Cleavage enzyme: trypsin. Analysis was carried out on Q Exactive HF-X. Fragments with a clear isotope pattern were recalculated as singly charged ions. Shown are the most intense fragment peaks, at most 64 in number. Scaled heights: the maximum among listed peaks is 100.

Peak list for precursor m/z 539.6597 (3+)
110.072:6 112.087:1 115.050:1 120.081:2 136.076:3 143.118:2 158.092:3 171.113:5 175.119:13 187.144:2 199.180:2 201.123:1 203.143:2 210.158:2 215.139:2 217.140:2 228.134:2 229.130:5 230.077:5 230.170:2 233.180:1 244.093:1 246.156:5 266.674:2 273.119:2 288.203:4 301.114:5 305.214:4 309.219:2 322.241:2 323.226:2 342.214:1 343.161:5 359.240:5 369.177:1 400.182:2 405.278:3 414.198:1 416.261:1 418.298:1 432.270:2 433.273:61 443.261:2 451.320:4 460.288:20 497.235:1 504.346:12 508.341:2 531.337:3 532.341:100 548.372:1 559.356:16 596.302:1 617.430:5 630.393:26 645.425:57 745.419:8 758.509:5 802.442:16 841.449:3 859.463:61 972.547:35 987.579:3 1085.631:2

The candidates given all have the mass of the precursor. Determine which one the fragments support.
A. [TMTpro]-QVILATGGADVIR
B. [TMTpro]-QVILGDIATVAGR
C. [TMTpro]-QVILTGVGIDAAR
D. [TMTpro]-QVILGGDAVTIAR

D. For the b and y ions, the match counts are 9 for A, 9 for B, 9 for C and 16 for D.

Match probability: 0.99
Fragment matches:
  532.341 b2
  859.463 y9
  433.273 b1
  645.425 b3
  972.547 y10
  630.393 y6
  460.288 y4
  802.442 y8
  559.356 y5
  175.119 y1
  504.346 a2
  745.419 y7
  758.509 b4
  617.430 a3
  301.114 int. GGDA
  229.130 y2-NH3
  359.240 y3
  230.077 int. GGD
  343.161 int. LGGD
  171.113 int. LG
  246.156 y2
  305.214 tag ion
  841.449 y9-H2O
  405.278 a1
  987.579 b7
  158.092 y1-NH3
  143.118 int. LG-CO
  187.144 int. TI-CO
  443.261 y4-NH3
  228.134 int. LGG
  215.139 int. TI
  1085.631 y11
  244.093 int. GDA
  115.050 int. GG
  342.214 y3-NH3
  112.087 imm. R-NH3
  201.123 int. VT